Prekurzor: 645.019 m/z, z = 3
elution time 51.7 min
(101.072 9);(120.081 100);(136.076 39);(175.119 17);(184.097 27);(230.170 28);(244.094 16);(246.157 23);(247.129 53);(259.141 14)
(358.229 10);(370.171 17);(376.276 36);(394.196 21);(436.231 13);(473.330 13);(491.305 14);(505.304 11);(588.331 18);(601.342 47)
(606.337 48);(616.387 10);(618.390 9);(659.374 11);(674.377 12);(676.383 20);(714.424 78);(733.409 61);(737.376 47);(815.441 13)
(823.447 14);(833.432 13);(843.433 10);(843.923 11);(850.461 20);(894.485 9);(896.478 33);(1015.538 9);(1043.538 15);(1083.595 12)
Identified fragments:
ion	m/z
y1	175.12
y3	436.23
y5	606.34
y6	737.38
y7	850.46
b3	601.34
b4	714.42
b8	1083.60
y7-NH3	833.43
int PSGQ	370.17
imm(Q)	101.07
imm(F)	120.08
whole tag	230.17
First choice: [TMT6plex]-EIELPSGQLMGLFNR (secure, 99%)
Modified residues: a TMT 6/10/11-plex tag on the N-terminus; Elemental formula: C83[13C]4H142N21[15N]O25S; Explained intensity: 46%; Bonds covered: 7 of 14; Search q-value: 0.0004; Protein's organism: Rattus norvegicus; Observed mass: 1932.035 Da

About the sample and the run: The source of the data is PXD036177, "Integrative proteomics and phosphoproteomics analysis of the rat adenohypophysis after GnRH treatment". Sample organism: Rattus norvegicus. Conditions of this sample: material: adenohypophysis; multiplexed conditions: negative control and GnRH (gonadorelin) treated. Proteins were subjected to digestion with trypsin. Run on Q Exactive HF, fragmented with HCD.